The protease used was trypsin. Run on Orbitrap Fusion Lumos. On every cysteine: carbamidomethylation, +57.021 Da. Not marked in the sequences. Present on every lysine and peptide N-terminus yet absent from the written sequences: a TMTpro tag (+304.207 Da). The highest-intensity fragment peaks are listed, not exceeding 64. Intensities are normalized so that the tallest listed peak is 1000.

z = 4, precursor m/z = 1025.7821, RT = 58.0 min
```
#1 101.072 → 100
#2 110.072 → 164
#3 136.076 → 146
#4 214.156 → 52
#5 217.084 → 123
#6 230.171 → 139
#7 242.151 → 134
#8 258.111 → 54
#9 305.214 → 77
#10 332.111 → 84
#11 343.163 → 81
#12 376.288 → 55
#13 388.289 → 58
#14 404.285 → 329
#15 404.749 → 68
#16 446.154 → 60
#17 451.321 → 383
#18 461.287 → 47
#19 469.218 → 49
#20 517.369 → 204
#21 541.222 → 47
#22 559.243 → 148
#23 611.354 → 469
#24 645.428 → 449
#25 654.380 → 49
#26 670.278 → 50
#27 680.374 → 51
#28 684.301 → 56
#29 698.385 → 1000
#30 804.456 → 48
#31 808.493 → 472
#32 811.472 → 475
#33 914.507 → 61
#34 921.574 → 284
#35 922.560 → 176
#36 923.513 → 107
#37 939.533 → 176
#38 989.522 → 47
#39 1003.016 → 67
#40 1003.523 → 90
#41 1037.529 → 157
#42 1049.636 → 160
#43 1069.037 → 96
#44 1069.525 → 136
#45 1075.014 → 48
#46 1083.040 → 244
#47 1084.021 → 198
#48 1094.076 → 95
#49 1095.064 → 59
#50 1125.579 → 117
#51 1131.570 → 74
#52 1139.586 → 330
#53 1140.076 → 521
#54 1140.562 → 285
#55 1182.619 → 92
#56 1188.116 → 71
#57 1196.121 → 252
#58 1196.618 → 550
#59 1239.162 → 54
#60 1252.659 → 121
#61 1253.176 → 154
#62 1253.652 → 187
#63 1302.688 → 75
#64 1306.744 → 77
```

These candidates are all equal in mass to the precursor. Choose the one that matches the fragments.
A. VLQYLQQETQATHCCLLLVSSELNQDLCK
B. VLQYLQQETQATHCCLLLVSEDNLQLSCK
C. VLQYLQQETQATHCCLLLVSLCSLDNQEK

Option B: VLQYLQQETQATHCCLLLVSEDNLQLSCK.

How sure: fairly confident, 90%
Fragment matches: 101.072 (imm(Q)) | 110.072 (imm(H)) | 136.076 (imm(Y)) | 214.156 (internal-LQ-CO) | 217.084 (internal-SE) | 242.151 (internal-LQ) | 258.111 (internal-QE) | 305.214 (cleaved tag) | 332.111 (internal-SED) | 343.163 (internal-DNL) | 376.288 (a1+) | 404.285 (b1+) | 446.154 (internal-SEDN) | 451.321 (y1+) | 517.369 (b2+) | 611.354 (y2+) | 645.428 (b3+) | 680.374 (y3-H2O+) | 698.385 (y3+) | 808.493 (b4+) | 811.472 (y4+) | 921.574 (b5+) | 939.533 (y5+) | 1003.016 (b14++) | 1003.523 (b14++ M+1) | 1049.636 (b6+) | 1083.040 (b15++) | 1139.586 (b16++) | 1188.116 (y17-H2O++) | 1196.121 (b17++) | 1196.618 (b17++ M+1) | 1252.659 (b18++) | 1306.744 (b8+)